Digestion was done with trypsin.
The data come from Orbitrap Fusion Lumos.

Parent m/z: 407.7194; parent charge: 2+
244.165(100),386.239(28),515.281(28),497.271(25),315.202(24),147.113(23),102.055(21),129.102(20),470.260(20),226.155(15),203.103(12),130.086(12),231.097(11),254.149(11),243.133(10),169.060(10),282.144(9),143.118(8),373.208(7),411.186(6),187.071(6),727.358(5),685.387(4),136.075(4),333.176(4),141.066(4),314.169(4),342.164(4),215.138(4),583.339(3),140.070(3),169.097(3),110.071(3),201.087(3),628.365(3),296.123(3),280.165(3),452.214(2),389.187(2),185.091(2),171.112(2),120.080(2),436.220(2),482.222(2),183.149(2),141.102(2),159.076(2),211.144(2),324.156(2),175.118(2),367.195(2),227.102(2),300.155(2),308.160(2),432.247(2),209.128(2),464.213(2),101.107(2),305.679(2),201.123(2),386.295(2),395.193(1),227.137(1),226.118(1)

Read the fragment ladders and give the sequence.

Since the precursor at m/z 407.7194 has charge 2+, its neutral mass is 813.424 Da.

y ions in order from the C-terminus, measured from water plus a proton (19.018):
y1 147.113: +128.095 = K
y2 244.165: +97.052 = P
y3 315.202: +71.037 = A
y4 386.239: +71.037 = A
y5 515.281: +129.042 = E
y6 628.365: +113.084 = L/I
y7 685.387: +57.022 = G
Final y -> MH+: 129.04 = E

Reading the b ions from the N-terminus, with a proton (1.007) as the start:
b ion 187.071: +186.064 = perhaps W, or A + D, or E + G (order unknown)
b ion 300.155: +113.084 = L/I

So the match is EGLEAAPK, and its mass works out to 813.423 Da. Caveat: nothing in these steps tells L from I.

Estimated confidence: near certain
Ions assigned: imm(K) = 101.11, a1 = 102.06, y1-H2O = 129.10, y1-NH3 = 130.09, int AP-CO = 141.10, int GL-CO = 143.12, y1 = 147.11, a2 = 159.08, b2-H2O = 169.06, int AP = 169.10, int GL = 171.11, b2 = 187.07, int EA = 201.09, int LE-CO = 215.14, y2-H2O = 226.16, y2-NH3 = 227.14, int LE = 243.13, y2 = 244.17, b3-H2O = 282.14, b3 = 300.16, y6-H2O^2 = 305.68, int LEA = 314.17, y3 = 315.20, y4 = 386.24, b4-H2O = 411.19, b5-H2O = 482.22, y5-H2O = 497.27, y5 = 515.28, y6 = 628.37, y7 = 685.39